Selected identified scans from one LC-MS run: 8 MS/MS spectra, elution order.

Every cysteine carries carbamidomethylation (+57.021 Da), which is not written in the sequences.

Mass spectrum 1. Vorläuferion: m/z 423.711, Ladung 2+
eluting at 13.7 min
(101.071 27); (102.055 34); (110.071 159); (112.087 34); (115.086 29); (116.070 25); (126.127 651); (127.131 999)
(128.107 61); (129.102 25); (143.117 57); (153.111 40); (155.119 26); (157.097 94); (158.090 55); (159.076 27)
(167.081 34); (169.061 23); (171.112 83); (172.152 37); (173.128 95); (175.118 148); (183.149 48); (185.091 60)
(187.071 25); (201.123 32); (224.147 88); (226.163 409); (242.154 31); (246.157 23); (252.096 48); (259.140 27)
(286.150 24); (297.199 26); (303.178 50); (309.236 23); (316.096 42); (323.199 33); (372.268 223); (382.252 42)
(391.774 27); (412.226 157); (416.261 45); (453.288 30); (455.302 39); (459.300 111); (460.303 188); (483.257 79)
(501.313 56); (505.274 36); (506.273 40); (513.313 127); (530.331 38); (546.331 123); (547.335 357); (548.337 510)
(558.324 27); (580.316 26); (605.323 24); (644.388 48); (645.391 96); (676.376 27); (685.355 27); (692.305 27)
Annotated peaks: 175.118 y_1, 513.313 y_5, 158.090 y_1-NH3, 303.178 y_3, 416.261 y_4, 316.096 b_3-H2O, 102.055 a_1, 112.087 imm R-NH3, 159.076 a_2, 187.071 b_2, 286.150 y_3-NH3, 169.061 b_2-H2O, 246.157 y_2
Leading candidate: EGM[+15.9949]PIGAR
P(correct): 90%
Mods: oxidation on M3 | Share of listed intensity explained: 10% | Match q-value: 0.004 | Organism: Actinosynnema pretiosum | Measured neutral mass: 845.407 Da

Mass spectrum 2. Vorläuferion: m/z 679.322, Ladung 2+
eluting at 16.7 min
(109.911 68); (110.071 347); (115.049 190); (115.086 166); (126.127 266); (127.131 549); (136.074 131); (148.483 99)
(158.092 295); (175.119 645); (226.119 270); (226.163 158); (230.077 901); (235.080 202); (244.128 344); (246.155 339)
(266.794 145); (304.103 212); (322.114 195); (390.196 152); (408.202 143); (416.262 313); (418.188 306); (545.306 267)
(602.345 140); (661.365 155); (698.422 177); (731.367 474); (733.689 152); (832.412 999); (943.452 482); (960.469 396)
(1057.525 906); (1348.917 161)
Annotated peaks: 832.412 y_8, 1057.525 y_10, 230.077 b_3, 175.119 y_1, 943.452 y_9-NH3, 731.367 y_7, 960.469 y_9, 246.155 y_2, 416.262 y_4, 158.092 y_1-NH3, 226.119 internal PQ, 545.306 y_5, 115.049 b_2, 408.202 y_8-NH3 2+
Leading candidate: GGDAPQTGEEVAAR
P(correct): 99%
Mods: none | Share of listed intensity explained: 62% | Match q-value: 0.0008 | Organism: Actinosynnema pretiosum | Measured neutral mass: 1356.629 Da

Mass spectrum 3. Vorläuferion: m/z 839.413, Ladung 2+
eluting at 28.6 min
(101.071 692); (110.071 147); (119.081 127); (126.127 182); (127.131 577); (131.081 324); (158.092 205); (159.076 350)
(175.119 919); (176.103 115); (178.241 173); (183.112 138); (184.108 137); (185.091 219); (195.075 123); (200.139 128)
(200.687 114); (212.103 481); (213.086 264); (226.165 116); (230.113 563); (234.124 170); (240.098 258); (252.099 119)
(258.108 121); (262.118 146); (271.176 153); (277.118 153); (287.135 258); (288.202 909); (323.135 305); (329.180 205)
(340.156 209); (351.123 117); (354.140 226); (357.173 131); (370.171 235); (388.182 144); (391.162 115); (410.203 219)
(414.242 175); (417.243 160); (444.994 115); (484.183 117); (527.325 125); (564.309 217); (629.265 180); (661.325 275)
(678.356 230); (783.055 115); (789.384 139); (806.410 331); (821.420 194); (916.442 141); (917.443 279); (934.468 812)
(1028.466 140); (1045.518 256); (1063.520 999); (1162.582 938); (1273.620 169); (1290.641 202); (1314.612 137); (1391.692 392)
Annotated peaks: 1063.520 y_8, 1162.582 y_9, 175.119 y_1, 288.202 y_2, 934.468 y_7, 101.071 imm Q, 230.113 internal QT, 212.103 internal QT-H2O, 1391.692 y_11, 159.076 b_2, 806.410 y_6, 131.081 a_2, 917.443 y_7-NH3, 661.325 y_5-NH3, 240.098 internal EQ-H2O, 287.135 b_3, 370.171 b_4-H2O, 678.356 y_5, 564.309 y_4, 158.092 y_1-NH3, 329.180 internal TQV, 1290.641 y_10, 234.124 internal NF-CO, 1273.620 y_10-NH3, 417.243 y_3, 277.118 internal FE, 271.176 y_2-NH3, 262.118 internal NF, 388.182 b_4, 789.384 y_6-NH3, 357.173 internal QVE, 258.108 internal EQ, 391.162 internal NFE
Leading candidate: SAQTQVEQQNFEIR
P(correct): 99%
Mods: none | Share of listed intensity explained: 68% | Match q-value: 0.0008 | Organism: Actinosynnema pretiosum | Measured neutral mass: 1676.811 Da

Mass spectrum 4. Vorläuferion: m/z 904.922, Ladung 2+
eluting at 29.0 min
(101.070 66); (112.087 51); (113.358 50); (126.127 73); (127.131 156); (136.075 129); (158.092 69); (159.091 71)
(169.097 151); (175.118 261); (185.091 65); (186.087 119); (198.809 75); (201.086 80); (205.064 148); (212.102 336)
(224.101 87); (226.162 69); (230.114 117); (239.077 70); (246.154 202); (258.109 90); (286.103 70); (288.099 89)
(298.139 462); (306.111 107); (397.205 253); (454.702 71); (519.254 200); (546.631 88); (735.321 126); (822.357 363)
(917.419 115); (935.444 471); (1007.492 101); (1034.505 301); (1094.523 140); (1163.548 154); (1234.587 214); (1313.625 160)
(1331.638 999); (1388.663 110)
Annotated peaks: 1331.638 y_12, 935.444 y_8, 298.139 internal PAE, 822.357 y_7, 212.102 b_3-H2O, 1034.505 y_9, 175.118 y_1, 397.205 internal PAEV, 1234.587 y_11, 519.254 y_4, 1313.625 y_12-H2O, 1163.548 y_10, 169.097 internal PA, 205.064 internal GM[+15.9949], 735.321 y_6, 230.114 b_3, 917.419 y_8-H2O, 306.111 internal TGM[+15.9949], 258.109 internal QE, 288.099 internal TGM[+15.9949]-H2O, 201.086 internal AE, 158.092 y_1-NH3, 101.070 imm Q, 112.087 imm R-NH3
Leading candidate: ATGM[+15.9949]TPAEVLSSESQER
P(correct): 99%
Mods: oxidation on M4 | Share of listed intensity explained: 76% | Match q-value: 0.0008 | Organism: Actinosynnema pretiosum | Measured neutral mass: 1807.829 Da

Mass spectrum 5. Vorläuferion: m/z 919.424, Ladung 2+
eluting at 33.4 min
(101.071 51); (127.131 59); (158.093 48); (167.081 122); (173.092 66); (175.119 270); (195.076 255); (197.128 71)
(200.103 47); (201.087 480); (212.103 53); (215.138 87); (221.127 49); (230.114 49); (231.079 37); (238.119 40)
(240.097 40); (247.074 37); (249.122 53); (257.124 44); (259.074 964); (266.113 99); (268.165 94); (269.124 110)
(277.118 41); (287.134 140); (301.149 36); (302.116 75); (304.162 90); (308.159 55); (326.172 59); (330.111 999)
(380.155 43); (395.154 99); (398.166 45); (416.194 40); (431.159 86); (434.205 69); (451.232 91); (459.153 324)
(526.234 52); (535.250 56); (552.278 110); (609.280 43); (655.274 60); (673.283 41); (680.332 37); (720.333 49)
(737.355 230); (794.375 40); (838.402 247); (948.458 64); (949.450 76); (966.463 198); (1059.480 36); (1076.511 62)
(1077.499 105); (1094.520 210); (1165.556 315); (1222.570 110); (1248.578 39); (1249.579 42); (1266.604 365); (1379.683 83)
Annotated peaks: 330.111 b_3, 259.074 b_2, 201.087 internal AE, 1266.604 y_11, 459.153 b_4, 1165.556 y_10, 175.119 y_1, 195.076 b_2-CH4SO, 838.402 y_7, 737.355 y_6, 1094.520 y_9, 966.463 y_8, 287.134 y_2-NH3, 1222.570 b_12-CH4SO, 552.278 y_4, 1077.499 y_9-NH3, 266.113 b_3-CH4SO, 395.154 b_4-CH4SO, 451.232 y_3, 304.162 y_2, 215.138 internal IT, 431.159 a_4, 1379.683 y_12, 302.116 a_3, 197.128 internal IT-H2O, 434.205 y_3-NH3, 173.092 internal TA, 948.458 y_8-H2O, 1076.511 y_9-H2O, 655.274 b_6-H2O, 535.250 y_4-NH3, 212.103 internal QT-H2O, 249.122 internal TF, 101.071 imm Q, 230.114 internal QT, 720.333 y_6-NH3, 221.127 internal TF-CO, 158.093 y_1-NH3, 200.103 internal AQ, 257.124 internal QQ, 1249.579 y_11-NH3, 277.118 internal FE, 673.283 b_6, 231.079 a_2, 680.332 y_5, 301.149 internal TAQ
Leading candidate: [-17.0265]-QM[+15.9949]AEITAQQTGQTFER
P(correct): 99%
Mods: cyclisation to pyroglutamate on the N-terminus and oxidation on M2 | Share of listed intensity explained: 87% | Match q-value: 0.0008 | Organism: Actinosynnema pretiosum | Measured neutral mass: 1836.833 Da

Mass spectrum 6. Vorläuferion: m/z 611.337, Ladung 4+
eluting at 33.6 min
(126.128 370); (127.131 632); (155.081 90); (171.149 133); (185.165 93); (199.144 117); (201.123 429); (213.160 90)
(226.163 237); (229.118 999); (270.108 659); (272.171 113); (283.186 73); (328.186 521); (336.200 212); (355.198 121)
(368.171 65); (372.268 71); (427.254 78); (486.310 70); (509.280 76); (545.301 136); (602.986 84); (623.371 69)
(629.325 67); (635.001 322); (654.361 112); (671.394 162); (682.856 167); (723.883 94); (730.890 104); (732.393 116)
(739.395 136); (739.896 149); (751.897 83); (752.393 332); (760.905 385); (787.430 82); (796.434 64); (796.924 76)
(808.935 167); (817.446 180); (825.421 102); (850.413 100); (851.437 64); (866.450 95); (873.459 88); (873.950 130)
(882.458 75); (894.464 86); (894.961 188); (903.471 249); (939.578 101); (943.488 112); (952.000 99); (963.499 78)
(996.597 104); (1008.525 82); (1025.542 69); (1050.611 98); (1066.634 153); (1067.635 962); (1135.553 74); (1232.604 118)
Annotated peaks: 229.118 b_2, 270.108 internal PGD, 328.186 b_3, 201.123 a_2, 760.905 y_16 2+, 752.393 y_16-NH3 2+, 635.001 y_20 3+, 903.471 y_19 2+, 336.200 y_6 2+, 894.961 y_19-NH3 2+, 817.446 y_17 2+, 808.935 y_17-NH3 2+, 671.394 y_6, 545.301 y_17 3+, 171.149 internal VV-CO, 199.144 internal VV, 732.393 y_15 2+, 272.171 y_2, 654.361 y_6-NH3, 943.488 y_20-NH3 2+, 952.000 y_20 2+, 866.450 y_18-NH3 2+, 723.883 y_15-NH3 2+, 185.165 internal VL-CO, 213.160 internal VL, 155.081 internal PG, 894.464 y_19-H2O 2+, 751.897 y_16-H2O 2+, 427.254 b_4, 963.499 b_21-H2O 2+, 1025.542 y_10
Leading candidate: VEVVLPGDLGGGPARPAADATARPR
P(correct): 90%
Mods: none | Share of listed intensity explained: 57% | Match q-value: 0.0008 | Organism: Actinosynnema pretiosum | Measured neutral mass: 2441.319 Da

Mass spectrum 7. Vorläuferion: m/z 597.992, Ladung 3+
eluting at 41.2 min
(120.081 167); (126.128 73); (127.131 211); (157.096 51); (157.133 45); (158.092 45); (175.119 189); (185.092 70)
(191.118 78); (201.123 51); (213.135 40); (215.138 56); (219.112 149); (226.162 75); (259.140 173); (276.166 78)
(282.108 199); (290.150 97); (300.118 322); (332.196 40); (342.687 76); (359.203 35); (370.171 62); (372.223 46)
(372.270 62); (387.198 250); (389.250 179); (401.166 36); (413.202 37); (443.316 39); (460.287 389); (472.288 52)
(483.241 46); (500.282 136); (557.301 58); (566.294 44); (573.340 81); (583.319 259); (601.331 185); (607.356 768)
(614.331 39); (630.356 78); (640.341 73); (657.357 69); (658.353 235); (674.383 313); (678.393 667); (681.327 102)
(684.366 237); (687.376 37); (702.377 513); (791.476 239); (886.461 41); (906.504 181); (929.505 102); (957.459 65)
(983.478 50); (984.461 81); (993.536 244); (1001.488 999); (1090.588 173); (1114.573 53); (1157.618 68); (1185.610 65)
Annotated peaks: 1001.488 b_9, 607.356 y_5, 678.393 y_6, 702.377 b_6, 460.287 y_4, 300.118 internal PSD, 674.383 a_6, 583.319 b_5-H2O, 387.198 b_3, 993.536 y_9, 791.476 y_7, 684.366 b_6-H2O, 282.108 internal PSD-H2O, 175.119 y_1, 601.331 b_5, 906.504 y_8, 389.250 y_3, 1090.588 y_10, 259.140 y_2-NH3, 120.081 imm F, 219.112 internal AF, 500.282 b_4, 290.150 internal AFA, 984.461 b_9-NH3, 191.118 internal AF-CO, 276.166 y_2, 342.687 b_6-H2O 2+, 185.092 internal PS, 1157.618 a_11, 1185.610 b_11, 370.171 b_3-NH3, 215.138 internal IT, 1114.573 b_10, 472.288 a_4, 157.096 internal PS-CO, 983.478 b_9-H2O, 372.223 y_3-NH3, 158.092 y_1-NH3, 886.461 b_8, 332.196 internal LAF, 413.202 internal PSDL, 401.166 internal TPSD, 359.203 a_3
Leading candidate: RTEITTPSDLAFAITR
P(correct): 99%
Mods: none | Share of listed intensity explained: 83% | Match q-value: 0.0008 | Organism: Actinosynnema pretiosum | Measured neutral mass: 1790.954 Da

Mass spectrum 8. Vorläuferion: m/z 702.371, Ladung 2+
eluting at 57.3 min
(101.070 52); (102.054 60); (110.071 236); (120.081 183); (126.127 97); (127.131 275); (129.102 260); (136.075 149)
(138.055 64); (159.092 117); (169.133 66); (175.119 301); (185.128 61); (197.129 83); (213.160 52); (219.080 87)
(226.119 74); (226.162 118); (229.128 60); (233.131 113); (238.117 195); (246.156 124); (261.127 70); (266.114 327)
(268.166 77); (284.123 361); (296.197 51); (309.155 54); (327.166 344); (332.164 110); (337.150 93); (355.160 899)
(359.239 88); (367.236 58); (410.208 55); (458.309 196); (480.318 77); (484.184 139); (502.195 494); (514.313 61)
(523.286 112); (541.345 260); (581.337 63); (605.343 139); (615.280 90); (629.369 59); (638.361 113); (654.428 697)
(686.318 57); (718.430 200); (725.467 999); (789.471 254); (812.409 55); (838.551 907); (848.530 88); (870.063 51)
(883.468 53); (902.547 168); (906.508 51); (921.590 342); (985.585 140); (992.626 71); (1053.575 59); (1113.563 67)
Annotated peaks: 725.467 y_7-CH4SO, 838.551 y_8-CH4SO, 355.160 b_4, 654.428 y_6-CH4SO, 502.195 b_5, 284.123 b_3, 327.166 a_4, 266.114 b_3-H2O, 175.119 y_1, 541.345 y_5-CH4SO, 789.471 y_7, 718.430 y_6, 458.309 y_4, 902.547 y_8, 985.585 y_9-CH4SO, 484.184 b_5-H2O, 605.343 y_5, 246.156 y_2, 332.164 internal AM[+15.9949]L, 337.150 b_4-H2O, 615.280 b_6, 359.239 y_3, 229.128 y_2-NH3, 686.318 b_7, 101.070 imm Q
Leading candidate: [-17.0265]-QTAAM[+15.9949]LALM[+15.9949]VIAR
P(correct): 99%
Mods: cyclisation to pyroglutamate on the N-terminus, oxidation on M5 and oxidation on M9 | Share of listed intensity explained: 65% | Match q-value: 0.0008 | Organism: Actinosynnema pretiosum | Measured neutral mass: 1402.727 Da

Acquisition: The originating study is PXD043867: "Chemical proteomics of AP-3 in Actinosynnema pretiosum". Organism of origin: Actinosynnema pretiosum. Conditions of this sample: strain: ATCC 31280; material: mycelium cell lysate; genotype: wild type; extract: photoaffinity probe pull-down, streptavidin enrichment; tmt mix: dead-YNE control probe (126) and QG-YNE AP-3 probe (127). Cleaved with trypsin. Spectra were acquired by HCD fragmentation; the instrument was Orbitrap Fusion Lumos.